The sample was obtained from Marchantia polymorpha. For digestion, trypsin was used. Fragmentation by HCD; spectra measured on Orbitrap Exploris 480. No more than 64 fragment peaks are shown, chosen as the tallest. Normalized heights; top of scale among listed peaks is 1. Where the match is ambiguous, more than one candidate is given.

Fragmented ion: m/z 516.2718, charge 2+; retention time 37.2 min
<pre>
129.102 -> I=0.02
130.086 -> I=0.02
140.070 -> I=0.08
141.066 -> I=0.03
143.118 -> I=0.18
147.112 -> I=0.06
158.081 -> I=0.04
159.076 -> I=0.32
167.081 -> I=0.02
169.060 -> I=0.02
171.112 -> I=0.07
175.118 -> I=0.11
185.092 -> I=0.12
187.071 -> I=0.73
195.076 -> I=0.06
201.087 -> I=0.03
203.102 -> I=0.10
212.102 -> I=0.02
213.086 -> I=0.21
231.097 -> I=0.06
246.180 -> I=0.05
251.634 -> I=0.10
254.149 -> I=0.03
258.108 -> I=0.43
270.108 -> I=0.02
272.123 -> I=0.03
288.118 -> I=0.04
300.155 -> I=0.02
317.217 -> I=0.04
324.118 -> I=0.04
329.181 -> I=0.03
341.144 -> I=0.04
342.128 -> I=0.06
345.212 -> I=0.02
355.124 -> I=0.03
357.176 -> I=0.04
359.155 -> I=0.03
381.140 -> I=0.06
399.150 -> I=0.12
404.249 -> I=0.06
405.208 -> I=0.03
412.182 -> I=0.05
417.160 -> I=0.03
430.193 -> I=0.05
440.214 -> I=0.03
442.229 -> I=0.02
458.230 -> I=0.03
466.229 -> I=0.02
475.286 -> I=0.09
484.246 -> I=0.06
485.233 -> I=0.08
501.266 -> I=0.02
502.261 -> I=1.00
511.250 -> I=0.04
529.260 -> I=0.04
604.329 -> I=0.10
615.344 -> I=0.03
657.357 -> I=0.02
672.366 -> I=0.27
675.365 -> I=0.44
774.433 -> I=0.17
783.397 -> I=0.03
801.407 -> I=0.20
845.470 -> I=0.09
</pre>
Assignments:
* 129.102 = y(1)-H2O
* 130.086 = y(1)-NH3
* 143.118 = internal AV-CO
* 147.112 = y(1)
* 159.076 = a(2)
* 169.060 = b(2)-H2O
* 171.112 = internal AV
* 187.071 = b(2)
* 201.087 = internal AE
* 246.180 = y(2)
* 258.108 = b(3)
* 270.108 = internal EAS-H2O
* 272.123 = internal AEA
* 288.118 = internal EAS
* 300.155 = internal VAE
* 317.217 = y(3)
* 329.181 = y(7)-H2O++
* 357.176 = b(4)
* 359.155 = internal AEAS
* 404.249 = y(4)
* 475.286 = y(5)
* 604.329 = y(6)
* 657.357 = y(7)-H2O
* 675.365 = y(7)
* 774.433 = y(8)
* 845.470 = y(9)
Likeliest peptide: DAAVAEASAVK
P(correct): 0.99
Not ruled out: n/a
PTMs: none
Calculated mass: 1030.5295 Da
Precursor error: -0.4 ppm
Intensity explained: 48%
Bonds covered: 9 of 10
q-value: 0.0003
Taxon: Marchantia polymorpha
Precursor neutral mass: 1030.529 Da
Order not shown by the fragments: D1-A2
Looks chimeric with: ETEGIPTER (2+), giving y(1) 175.118, b(2) 231.097, y(3) 405.208, b(4) 417.160, y(4) 502.261, y(5) 615.344, y(6) 672.366, y(7) 801.407